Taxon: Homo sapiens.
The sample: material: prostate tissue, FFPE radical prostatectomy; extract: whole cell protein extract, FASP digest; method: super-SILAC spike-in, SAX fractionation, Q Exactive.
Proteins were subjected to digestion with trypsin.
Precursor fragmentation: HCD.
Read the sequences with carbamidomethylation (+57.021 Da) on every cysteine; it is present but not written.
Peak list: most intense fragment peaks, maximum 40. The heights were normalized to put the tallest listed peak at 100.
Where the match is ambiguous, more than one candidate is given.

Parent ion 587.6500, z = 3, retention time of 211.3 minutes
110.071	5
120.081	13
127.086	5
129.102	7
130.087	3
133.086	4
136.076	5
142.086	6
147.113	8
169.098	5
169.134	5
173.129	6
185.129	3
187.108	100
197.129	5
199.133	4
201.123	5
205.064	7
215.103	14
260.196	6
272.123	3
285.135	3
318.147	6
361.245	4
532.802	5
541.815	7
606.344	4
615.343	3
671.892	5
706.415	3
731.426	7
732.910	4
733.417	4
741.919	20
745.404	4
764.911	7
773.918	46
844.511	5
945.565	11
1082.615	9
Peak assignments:
110.071 → H immonium
120.081 → F immonium
129.102 → y(1)-18
130.087 → y(1)-17
147.113 → y(1)
187.108 → a(2)
205.064 → internal GM[Oxidation]
215.103 → b(2)
260.196 → y(2)
272.123 → b(3)
285.135 → internal FH
318.147 → internal GM[Oxidation]I
361.245 → y(3)
532.802 → y(9)-18(2+)
541.815 → y(9)(2+)
606.344 → y(10)-18(2+)
615.343 → y(10)(2+)
671.892 → y(11)(2+)
731.426 → y(6)
741.919 → y(13)-64(2+)
745.404 → y(12)(2+)
764.911 → y(13)-18(2+)
773.918 → y(13)(2+)
844.511 → y(7)
945.565 → y(8)
1082.615 → y(9)
Shortlist:
#1 DVGM[Oxidation]IFHTIEQLTLK (99%)
Modified residues: oxidation on M4; Molecular formula: C79H129N19O24S; Precursor mass error: +5.8 ppm; Share of listed intensity explained: 83%; Cleavages seen: 11 of 14; Residues whose order the peaks leave open: D1-V2, E10-L12